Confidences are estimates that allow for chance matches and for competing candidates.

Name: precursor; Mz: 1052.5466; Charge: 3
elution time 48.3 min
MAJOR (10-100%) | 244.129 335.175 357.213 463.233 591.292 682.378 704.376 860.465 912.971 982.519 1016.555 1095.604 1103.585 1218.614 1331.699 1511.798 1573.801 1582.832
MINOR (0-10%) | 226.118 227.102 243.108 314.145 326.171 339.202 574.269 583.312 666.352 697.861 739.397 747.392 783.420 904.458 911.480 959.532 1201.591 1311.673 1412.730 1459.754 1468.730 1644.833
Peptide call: DKIPEVTQALSETVANQIN[Deamidated]SGVGVIQQGMK (confident, 99%)
Error: -0.0 ppm | Explained intensity: 97% | Bonds covered: 23 of 29 | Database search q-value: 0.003 | Source protein: Neuropeptide (NEZAVI_LOCUS15768, A0A9P0MZJ6) | Observed mass: 3154.618 Da
Peak annotations:
335.175: y3
463.233: y4
591.292: y5
704.376: y6
860.465: y8
959.532: y9
1016.555: y10
1103.585: y11
1218.614: y12
1331.699: y13
666.352: y13++
1459.754: y14
1573.801: y15
1644.833: y16
244.129: b2
357.213: b3
583.312: b5
682.378: b6
783.420: b7
911.480: b8
982.519: b9
1095.604: b10
1311.673: b12
1412.730: b13
1511.798: b14
1582.832: b15
912.971: b17++
574.269: y5-NH3
1201.591: y12-NH3
226.118: b2-H2O
227.102: b2-NH3
339.202: b3-H2O
697.861: b13-H2O++
747.392: b14-H2O++
904.458: b17-NH3++
243.108: NQ internal
314.145: ANQ internal
326.171: PEV internal

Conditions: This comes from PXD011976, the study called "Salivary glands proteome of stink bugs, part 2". Species of origin: Nezara viridula. Conditions of this sample: material: salivary glands; sex and stage: mature female; extract: soluble protein extract, trypsin digest. The digest was prepared with trypsin. Data were collected on Q Exactive Plus.